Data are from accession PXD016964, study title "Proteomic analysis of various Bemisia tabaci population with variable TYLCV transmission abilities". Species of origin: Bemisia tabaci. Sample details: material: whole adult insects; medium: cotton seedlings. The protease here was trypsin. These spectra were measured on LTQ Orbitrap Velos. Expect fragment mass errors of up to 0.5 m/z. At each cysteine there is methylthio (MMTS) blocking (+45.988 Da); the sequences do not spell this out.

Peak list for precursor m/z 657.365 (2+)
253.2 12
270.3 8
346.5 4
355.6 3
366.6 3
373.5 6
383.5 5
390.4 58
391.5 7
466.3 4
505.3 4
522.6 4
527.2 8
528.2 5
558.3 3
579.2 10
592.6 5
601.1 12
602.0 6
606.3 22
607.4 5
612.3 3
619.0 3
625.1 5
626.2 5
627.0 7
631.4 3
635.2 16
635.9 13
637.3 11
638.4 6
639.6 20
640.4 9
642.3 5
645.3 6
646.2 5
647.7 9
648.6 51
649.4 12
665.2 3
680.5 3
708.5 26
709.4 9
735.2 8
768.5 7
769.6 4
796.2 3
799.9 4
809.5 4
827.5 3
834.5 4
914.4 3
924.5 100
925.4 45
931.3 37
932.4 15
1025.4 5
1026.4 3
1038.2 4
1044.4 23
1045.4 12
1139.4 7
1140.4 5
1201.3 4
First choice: IRLPVETDTNR, secure
Mods: none
Molecular formula: C55H96N18O19
Calculated mass: 1312.7099 Da
Bonds covered: 10 of 10
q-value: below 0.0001
Observed mass: 1312.715 Da
Stretches of unproven order: none
Assigned peaks:
253.2 12 b2-NH3
270.3 8 b2
346.5 4 unknown
355.6 3 unknown
366.6 3 unknown
373.5 6 unknown
383.5 5 unknown
390.4 58 y3
391.5 7 y3 M+1
466.3 4 y8^2+
505.3 4 y4
522.6 4 unknown
527.2 8 unknown
528.2 5 unknown
558.3 3 unknown
579.2 10 b5
592.6 5 unknown
601.1 12 y10^2+
602.0 6 unknown
606.3 22 y5
607.4 5 y5 M+1
612.3 3 unknown
619.0 3 unknown
625.1 5 unknown
626.2 5 unknown
627.0 7 unknown
631.4 3 unknown
635.2 16 unknown
635.9 13 unknown
637.3 11 unknown
638.4 6 unknown
639.6 20 unknown
640.4 9 unknown
642.3 5 unknown
645.3 6 unknown
646.2 5 unknown
647.7 9 unknown
648.6 51 precursor-H2O^2+
649.4 12 unknown
665.2 3 unknown
680.5 3 unknown
708.5 26 b6
709.4 9 b6 M+1
735.2 8 y6
768.5 7 unknown
769.6 4 unknown
796.2 3 unknown
799.9 4 unknown
809.5 4 b7
827.5 3 unknown
834.5 4 y7
914.4 3 y8-NH3
924.5 100 b8
925.4 45 b8 M+1
931.3 37 y8
932.4 15 y8 M+1
1025.4 5 b9
1026.4 3 unknown
1038.2 4 unknown
1044.4 23 y9
1045.4 12 y9 M+1
1139.4 7 b10
1140.4 5 b10 M+1
1201.3 4 unknown